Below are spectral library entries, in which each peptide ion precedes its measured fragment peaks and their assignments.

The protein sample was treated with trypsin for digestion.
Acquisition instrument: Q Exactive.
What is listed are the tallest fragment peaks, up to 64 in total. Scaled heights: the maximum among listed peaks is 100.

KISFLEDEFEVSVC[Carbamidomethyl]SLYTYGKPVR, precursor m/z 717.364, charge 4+
114.6169 10
120.0809 100 F immonium
129.1020 22
133.0428 17 C(cam) immonium
135.3295 12
136.0755 18 Y immonium
159.1125 37 int. VS-28
175.1184 16 y1
187.1078 21 int. VS
201.1230 12 int. IS
213.0717 12
217.5945 12
230.0597 12
235.1068 13 int. SF
237.6384 12
242.1860 11 b2
249.1223 12 int. EF-28
277.1187 26 int. EF
292.2578 12
371.2404 47 y3
492.2694 24 y8^2
503.9840 13
551.0099 12
556.3571 37 y5
592.3286 32 y10^2
612.6526 12
632.5768 12
656.5031 12
672.3441 47 y11^2
675.4869 12
719.4201 32 y6
722.3770 12
765.3960 31 y13^2
820.4691 59 y7
833.4384 17 b7
962.4872 34 b8
983.5337 42 y8
1088.8744 14
1109.5499 22 b9
1183.6483 37 y10
1238.5950 20 b10
1343.6749 44 y11
1367.2992 13
1394.1688 14
1503.8605 18
1639.0989 16
2700.2500 19
Est. probability: 0.99

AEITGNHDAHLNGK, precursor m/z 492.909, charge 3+
110.0710 20 H immonium
119.7582 7
128.3921 8
129.1021 16 y1-18
147.1128 12 y1
155.0812 38
168.3143 8
173.0921 100 a2
175.1189 12
195.1136 9
201.0868 72 b2
204.1340 27 y2
206.1280 9
215.1391 19 int. IT
224.1907 8
239.2787 9
261.1107 8
278.5161 10
318.1771 34 y3
349.1384 9
358.0463 8
360.1960 8
371.9107 9
387.5418 10
414.2363 9 y4-17
431.2611 13 y4
446.2255 12 y8^2
476.0552 9
503.2486 13 y9^2
525.2068 12
531.7574 11 y10^2
573.7684 19 y11-17^2
582.2805 69 y11^2
612.8537 10
638.2889 12
638.8224 13 y12^2
639.3254 13 y12^2 13C
674.4196 10
733.3026 13
846.3884 16
891.4435 14 y8
910.4730 13
962.4755 10
1045.3842 10
1062.5160 11 y10
1423.7064 11
Est. probability: 0.99

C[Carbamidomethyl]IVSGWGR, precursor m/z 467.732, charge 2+
110.0713 4
112.1120 1
116.0164 2
120.0809 3
129.0656 2
129.1021 2
130.0864 3
133.0431 12 a1
144.0114 1
147.0763 2
147.1129 3
155.1180 6
157.1335 1
158.0929 3 y1-17
159.0917 7 W immonium
161.0381 7
169.1335 1
175.1192 9 y1
183.1129 4
187.1078 1 int. VS
197.1286 5
201.1057 8
215.1145 3 y2-17
216.1133 1 int. GW-28
225.1232 2
228.1165 5
229.1009 10
232.1408 2 y2
244.1080 2 int. GW
246.1272 100 a2
248.1228 2
257.0954 1
257.1609 2
258.1451 4
268.1659 1
274.1220 17 b2
275.1712 2
304.1295 2
331.1407 1 int. SGW
354.2139 1
363.1664 1
371.2401 1
373.1911 2 b3
381.1767 2
388.1615 2 int. SGWG
388.2550 2
401.1938 3 y3-17
402.2150 3
405.2245 1
418.2198 2 y3
458.2727 2
475.2412 10 y4
529.3099 3
535.3236 2
544.2621 1 y5-18
545.2469 1 y5-17
562.2733 39 y5
622.3540 2
642.3947 2
643.3311 4 y6-18
644.3227 2
661.3418 82 y6
671.3268 1
774.4276 6 y7
Est. probability: 0.99

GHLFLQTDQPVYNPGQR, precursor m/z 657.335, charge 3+
120.0808 7 F immonium
129.0657 7
129.1021 5
136.0758 15 Y immonium
147.1128 3
158.0930 3 y1-17
167.0929 7 a2
169.1337 35 int. PV-28
175.1188 14 y1
178.0616 3
185.0921 4
187.1443 3
195.0878 35 b2
197.1284 9 int. PV
212.1026 3 int. NP
216.0971 3 int. DQ-28
217.0818 12 int. TD
228.7423 4
229.1298 5 y4^2
244.0934 10 int. DQ
261.1600 4 int. LF
262.1402 5
270.6678 9
283.1403 5 int. PGQ
289.0503 4
308.1719 35 b3
345.1414 6 int. QTD
360.1954 6 y3
381.6979 4
427.2452 4 a4
440.2253 21 y4-17
446.2362 4
447.7262 4 b8-18^2
455.2397 30 b4
457.2524 48 y4
460.2647 4
465.7442 7 y8^2
466.2454 10
474.2350 7 int. PVYN
520.7693 10
540.3315 10 a5
552.2546 4
568.3248 31 b5
571.2953 29 y5
573.1436 4
583.3010 4
585.3506 7
608.2088 3
665.3360 5
668.3923 4 a6
696.3829 20 b6
709.3422 3
734.3580 95 y6
734.4199 6
779.4232 5 b7-18
797.4351 5 b7
833.4279 30 y7
863.5345 4
912.4578 7 b8
913.4604 13 y8-17
930.4794 100 y8
1040.5175 22 b9
1657.8812 4
1709.0752 4
Est. probability: 0.99

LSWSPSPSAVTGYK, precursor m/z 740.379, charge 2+
110.0710 12
120.0806 5
129.1018 11 y1-18
130.0653 17
130.0859 4 y1-17
133.0427 6
136.0754 10 Y immonium
141.2589 3
147.1127 6 y1
153.0816 4
157.0970 7 int. SP-28
159.0917 100 W immonium
173.1286 17 a2
185.0918 15 int. SP
187.0866 7
201.1232 15 b2
204.1342 6
229.0969 3
232.0932 5
239.1136 7
244.0924 5
246.1241 10 int. SW-28
257.0918 5
265.2210 4
272.1228 4 int. SPS
274.1048 4
274.1181 16 int. SW
311.6777 3
320.1723 5
327.2028 4
338.1823 6
338.8118 3
343.1401 7
355.2002 5 int. PSAV
364.1651 9
367.1974 5 y3
369.1927 13 b3-18
402.1761 3
411.7213 14 y8^2
422.2030 4
440.2146 4 int. PSPSA
468.2439 18 y4
495.4232 4
539.2829 7 int. PSPSAV
567.3147 9 y5
638.3522 11 y6
676.3301 4
822.4355 34 y8
909.4675 16 y9
926.4103 5
988.5120 8 y10-18
1006.5196 62 y10
1047.4734 4
1093.5500 24 y11
1261.6083 5
Est. probability: 0.99

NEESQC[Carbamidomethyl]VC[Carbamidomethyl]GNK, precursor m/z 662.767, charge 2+
115.7408 7
127.9293 7
129.1020 32 y1-18
133.0430 11 C(cam) immonium
134.0201 7
134.0890 7
147.1127 19 y1
171.0760 14
181.0604 18
185.0555 11
198.0873 11
199.0713 26
216.0982 100 a2
226.0826 26 b2-18
227.0661 19 b2-17
231.7342 9
232.1111 7 int. C[Carbamidomethyl]V-28
241.3041 7
244.0933 82 b2
244.1290 9 y2-17
260.1064 11 int. C[Carbamidomethyl]V
261.1552 9 y2
270.3043 8
306.9561 9
318.1767 38 y3
327.1289 12
332.1045 8 int. C[Carbamidomethyl]GN
333.0856 11
345.1411 11 a3
356.1096 13 b3-17
373.1360 35 b3
376.1285 17 int. SQC[Carbamidomethyl]
410.1090 9
461.1813 18 y4-17
478.2083 86 y4
487.1616 11
549.5015 8
575.9415 8
577.2769 23 y5
702.4053 10
737.3069 61 y6
757.9789 9
848.3468 15 y7-17
848.4476 8
865.3657 19 y7
871.0060 9
952.3981 55 y8
1072.5138 8
1081.4426 40 y9
1155.0961 9
1220.4674 15
Est. probability: 0.99